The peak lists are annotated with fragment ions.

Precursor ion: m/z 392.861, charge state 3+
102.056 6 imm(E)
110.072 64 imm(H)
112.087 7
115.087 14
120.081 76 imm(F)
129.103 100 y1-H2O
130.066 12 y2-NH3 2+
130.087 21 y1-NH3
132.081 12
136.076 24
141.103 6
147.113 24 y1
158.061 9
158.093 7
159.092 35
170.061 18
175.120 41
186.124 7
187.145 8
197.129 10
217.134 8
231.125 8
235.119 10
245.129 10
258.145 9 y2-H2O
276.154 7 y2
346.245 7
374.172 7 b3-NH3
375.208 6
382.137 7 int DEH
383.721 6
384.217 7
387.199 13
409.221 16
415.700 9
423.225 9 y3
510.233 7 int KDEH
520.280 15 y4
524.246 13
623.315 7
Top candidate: FKDEHPFEK [secure, 99%]
Modified residues: none; Formula: C55H77N13O16; Intensity explained: 53%; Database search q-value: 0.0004; Protein match: Autophagy-related protein 8 (apg-6, Q8WZY7); Position in protein: 5-13; Stretches of unproven order: F1-H5

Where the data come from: The sample comes from Neurospora crassa. Recorded for this sample: strain: FGSC 2489; genotype: wild type; medium: Vogel's salts, pre-grown on 2% sucrose; treatment: cellobiose; dose: 0.5%; time: 2 minute. The proteins underwent trypsin digestion. The instrument used was Q Exactive.